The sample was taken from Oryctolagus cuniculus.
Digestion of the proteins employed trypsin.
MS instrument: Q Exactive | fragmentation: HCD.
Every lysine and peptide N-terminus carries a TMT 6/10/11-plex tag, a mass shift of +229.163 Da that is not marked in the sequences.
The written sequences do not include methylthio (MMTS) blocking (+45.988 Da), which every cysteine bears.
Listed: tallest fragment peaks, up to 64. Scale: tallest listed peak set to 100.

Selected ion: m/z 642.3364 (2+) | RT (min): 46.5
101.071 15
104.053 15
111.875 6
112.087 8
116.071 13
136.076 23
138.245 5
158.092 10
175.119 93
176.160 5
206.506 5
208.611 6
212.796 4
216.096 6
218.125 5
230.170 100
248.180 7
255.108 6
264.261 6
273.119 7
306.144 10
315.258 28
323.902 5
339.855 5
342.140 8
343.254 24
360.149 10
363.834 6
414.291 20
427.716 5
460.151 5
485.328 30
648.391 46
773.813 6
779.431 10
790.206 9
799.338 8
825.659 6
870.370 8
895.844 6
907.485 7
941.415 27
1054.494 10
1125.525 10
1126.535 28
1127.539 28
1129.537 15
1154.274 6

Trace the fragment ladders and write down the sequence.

Precursor record: m/z 642.3364 | charge 2+ | neutral mass 1282.658 Da.

Starting from water plus a proton (19.018), the y series reads from the C-terminus:
y1 175.119: +156.101 = R
y(n) 799.338: +624.219 = an unread stretch
y(n) 870.370: +71.032 = A
y(n) 941.415: +71.045 = A
Interval from the last y ion to the full peptide (MH+): 342.25 = L/I with the terminal +229.16

For the b series, read from the N-terminus and start from a proton (1.007):
b1 343.254: +342.247 = L/I with the terminal +229.16
b2 414.291: +71.037 = A
b3 485.328: +71.037 = A
b4 648.391: +163.063 = Y
b5 779.431: +131.040 = M
b6 907.485: +128.054 = Q
What remains between the final b ion and the whole peptide (MH+, less water)? 358.17 = an unread stretch

Given the precursor mass, the b ion at 907.485 and the y ion at 175.119 break bonds that are 202.07 apart: perhaps A + M, or D + S (order unknown)

Reading, N- to C-terminus: LAAYMQ<gap 202.07>R (unresolved stretches are given as masses). I and L are not distinguished.

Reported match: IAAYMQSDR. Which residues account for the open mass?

202.07: SD, 202.059 by calculation
Whole peptide: calculated 1282.654 Da, measured 1282.658.

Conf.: 99%
Annotation:
- cleaved tag, 230.17
- y1, 175.12
- b4, 648.39
- b3, 485.33
- a1, 315.26
- y8, 941.42
- b1, 343.25
- imm Y, 136.08
- b2, 414.29
- imm M, 104.05
- imm Q, 101.07
- y3-17, 360.15
- b5, 779.43
- internal AAY, 306.14
- y1-17, 158.09
- y6, 799.34
- imm R-17, 112.09
- y7, 870.37
- b6, 907.49
- y2-17, 273.12
- internal QS, 216.10